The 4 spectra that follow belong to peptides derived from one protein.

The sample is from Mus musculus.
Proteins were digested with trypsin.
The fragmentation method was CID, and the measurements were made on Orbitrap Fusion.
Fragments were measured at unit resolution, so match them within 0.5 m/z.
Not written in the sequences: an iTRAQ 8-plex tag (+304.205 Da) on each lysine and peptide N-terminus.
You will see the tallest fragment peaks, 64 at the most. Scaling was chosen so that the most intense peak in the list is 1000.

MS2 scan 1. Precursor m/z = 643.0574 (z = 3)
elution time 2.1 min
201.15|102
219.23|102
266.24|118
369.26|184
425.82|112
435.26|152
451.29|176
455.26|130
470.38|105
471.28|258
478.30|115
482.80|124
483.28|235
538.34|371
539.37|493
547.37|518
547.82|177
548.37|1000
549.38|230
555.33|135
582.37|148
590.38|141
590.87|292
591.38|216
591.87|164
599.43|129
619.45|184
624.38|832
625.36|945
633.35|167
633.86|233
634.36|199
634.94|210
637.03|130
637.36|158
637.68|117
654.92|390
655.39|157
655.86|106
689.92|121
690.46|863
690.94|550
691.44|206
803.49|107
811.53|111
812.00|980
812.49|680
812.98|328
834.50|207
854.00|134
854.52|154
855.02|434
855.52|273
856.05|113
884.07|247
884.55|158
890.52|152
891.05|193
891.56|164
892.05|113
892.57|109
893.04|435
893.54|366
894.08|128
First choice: KLNESQAPK
Probability: 99%
Other candidates: none
Fragment annotation: 548.37 -> y2, 690.46 -> b7^2, 547.37 -> b4^2, 539.37 -> y7^2, 654.92 -> b6^2, 590.87 -> b5^2, 549.38 -> y2 13C, 834.50 -> y5, 619.45 -> y3, 369.26 -> b1^2, 451.29 -> y1, 637.36 -> precursor-18^3, 425.82 -> b2^2

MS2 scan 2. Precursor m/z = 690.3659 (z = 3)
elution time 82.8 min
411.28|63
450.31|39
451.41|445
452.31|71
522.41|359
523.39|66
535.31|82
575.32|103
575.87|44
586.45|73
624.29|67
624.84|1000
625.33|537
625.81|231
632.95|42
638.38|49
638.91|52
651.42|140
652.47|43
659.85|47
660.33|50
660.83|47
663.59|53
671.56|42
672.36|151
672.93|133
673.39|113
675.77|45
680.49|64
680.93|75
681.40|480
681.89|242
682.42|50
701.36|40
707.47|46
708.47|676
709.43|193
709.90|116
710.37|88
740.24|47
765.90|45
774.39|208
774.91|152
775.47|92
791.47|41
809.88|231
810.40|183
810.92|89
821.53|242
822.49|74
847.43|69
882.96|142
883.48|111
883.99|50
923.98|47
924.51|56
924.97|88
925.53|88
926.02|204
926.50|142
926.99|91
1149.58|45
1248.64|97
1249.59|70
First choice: DDPSQSTNVLGEAK
Probability: 99%
Other candidates: none
Fragment annotation: 624.84 -> b9^2, 708.47 -> y4, 681.40 -> b10^2, 451.41 -> y1, 522.41 -> y2, 821.53 -> y5, 809.88 -> b13^2, 774.39 -> b12^2, 709.43 -> y4 13C, 672.36 -> b10-18^2, 651.42 -> y3, 709.90 -> b11^2, 575.32 -> b8^2, 1248.64 -> b9, 535.31 -> b2, 822.49 -> y5 13C, 452.31 -> y1 13C, 1249.59 -> b9 13C, 847.43 -> b5, 523.39 -> y2 13C, 411.28 -> y5^2, 1149.58 -> b8, 652.47 -> y3 13C

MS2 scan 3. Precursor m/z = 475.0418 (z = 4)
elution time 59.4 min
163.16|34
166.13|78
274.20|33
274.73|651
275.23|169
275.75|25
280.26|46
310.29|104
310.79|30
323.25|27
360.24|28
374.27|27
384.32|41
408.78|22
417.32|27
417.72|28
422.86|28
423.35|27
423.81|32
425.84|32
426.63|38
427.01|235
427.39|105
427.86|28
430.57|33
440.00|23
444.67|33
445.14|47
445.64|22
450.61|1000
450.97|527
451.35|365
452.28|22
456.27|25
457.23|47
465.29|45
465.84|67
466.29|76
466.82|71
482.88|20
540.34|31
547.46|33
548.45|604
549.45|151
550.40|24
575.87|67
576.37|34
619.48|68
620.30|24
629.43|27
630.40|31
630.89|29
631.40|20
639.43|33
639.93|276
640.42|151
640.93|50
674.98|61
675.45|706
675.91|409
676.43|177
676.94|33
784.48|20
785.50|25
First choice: KLNDAQAPK
Probability: 99%
Other candidates: none
Fragment annotation: 675.45 -> b7^2, 274.73 -> y2^2, 548.45 -> y2, 451.35 -> y1, 639.93 -> b6^2, 549.45 -> y2 13C, 310.29 -> y3^2, 619.48 -> y3, 620.30 -> y3 13C, 452.28 -> y1 13C

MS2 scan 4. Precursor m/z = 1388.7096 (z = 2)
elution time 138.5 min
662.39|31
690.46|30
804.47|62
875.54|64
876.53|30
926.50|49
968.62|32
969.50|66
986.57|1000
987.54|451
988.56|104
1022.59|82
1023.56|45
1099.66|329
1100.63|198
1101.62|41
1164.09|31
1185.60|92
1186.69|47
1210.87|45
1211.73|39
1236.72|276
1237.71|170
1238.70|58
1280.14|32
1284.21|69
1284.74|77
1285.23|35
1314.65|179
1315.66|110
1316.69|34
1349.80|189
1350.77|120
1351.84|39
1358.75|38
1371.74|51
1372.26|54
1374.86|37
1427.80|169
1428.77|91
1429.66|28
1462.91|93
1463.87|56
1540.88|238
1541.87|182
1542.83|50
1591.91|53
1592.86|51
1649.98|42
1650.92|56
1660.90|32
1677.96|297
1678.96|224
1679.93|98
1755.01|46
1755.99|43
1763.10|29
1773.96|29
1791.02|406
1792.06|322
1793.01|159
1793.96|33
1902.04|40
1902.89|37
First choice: EQQNAFYEILHLPNLTEEQR
Probability: 99%
Other candidates: none
Fragment annotation: 986.57 -> y8, 987.54 -> y8 13C, 1791.02 -> b12, 1099.66 -> y9, 1792.06 -> b12 13C, 1677.96 -> b11, 1236.72 -> y10, 1540.88 -> b10, 1678.96 -> b11 13C, 1100.63 -> y9 13C, 1349.80 -> y11, 1541.87 -> b10 13C, 1314.65 -> b8, 1237.71 -> y10 13C, 1427.80 -> b9, 1350.77 -> y11 13C, 1315.66 -> b8 13C, 1462.91 -> y12, 1185.60 -> b7, 1428.77 -> b9 13C, 1022.59 -> b6, 969.50 -> y8-17, 875.54 -> b5, 804.47 -> b4, 1463.87 -> y12 13C, 1591.91 -> y13, 1592.86 -> y13 13C, 1186.69 -> b7 13C, 1755.01 -> y14, 1023.56 -> b6 13C, 1755.99 -> y14 13C, 1649.98 -> a11, 1902.04 -> y15, 1902.89 -> y15 13C, 1660.90 -> b11-17, 968.62 -> y8-18, 662.39 -> y5, 690.46 -> b3, 876.53 -> b5 13C, 1763.10 -> a12, 1773.96 -> b12-17

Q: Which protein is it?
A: Immunoglobulin G-binding protein A (spa, P38507, Staphylococcus aureus).

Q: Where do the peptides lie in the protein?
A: DDPSQSTNVLGEAK (131-144), KLNESQAPK (145-153), KLNDAQAPK (261-269), EQQNAFYEILHLPNLTEEQR (277-296).

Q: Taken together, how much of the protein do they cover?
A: Coverage: 52 of 508 residues, 10%.